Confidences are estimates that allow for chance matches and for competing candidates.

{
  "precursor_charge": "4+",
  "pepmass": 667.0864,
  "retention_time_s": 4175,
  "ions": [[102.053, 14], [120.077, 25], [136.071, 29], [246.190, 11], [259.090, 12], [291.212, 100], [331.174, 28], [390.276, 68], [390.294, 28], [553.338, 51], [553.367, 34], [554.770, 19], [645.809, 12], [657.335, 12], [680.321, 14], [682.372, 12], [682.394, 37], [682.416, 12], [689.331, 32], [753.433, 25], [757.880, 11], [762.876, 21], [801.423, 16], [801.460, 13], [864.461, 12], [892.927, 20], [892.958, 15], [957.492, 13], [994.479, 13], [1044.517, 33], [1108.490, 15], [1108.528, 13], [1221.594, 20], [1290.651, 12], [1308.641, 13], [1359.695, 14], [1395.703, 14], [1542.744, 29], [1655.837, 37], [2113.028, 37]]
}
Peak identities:
y1: 291.212
y2: 390.276
y3: 553.338
y4: 682.394
y5: 753.433
b2: 331.174
b6: 994.479
b7: 1108.528
b7++: 554.770
b8: 1221.594
b9: 1308.641
b11: 1542.744
b12: 1655.837
b16: 2113.028
y6-H2O: 864.461
b9-H2O: 1290.651
b9-H2O++: 645.809
b10-H2O++: 689.331
b11-H2O++: 762.876
Top candidate: [iTRAQ4plex]-ADK[iTRAQ4plex]M[Oxidation]DENLSSFLQEAEYVK[iTRAQ4plex] (prob. 99%)
Formula: C108[13C]9H185N26[15N]3O39S
Error: -5.7 ppm
Bonds covered: 12 of 18
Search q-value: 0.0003
Neutral mass: 2664.316 Da

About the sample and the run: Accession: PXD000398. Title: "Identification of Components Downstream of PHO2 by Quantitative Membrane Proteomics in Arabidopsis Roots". This sample is of Arabidopsis thaliana origin. Experimental condition: material: root; fraction: SCX fraction 48. Digestion enzyme: trypsin. MS instrument: TripleTOF 5600.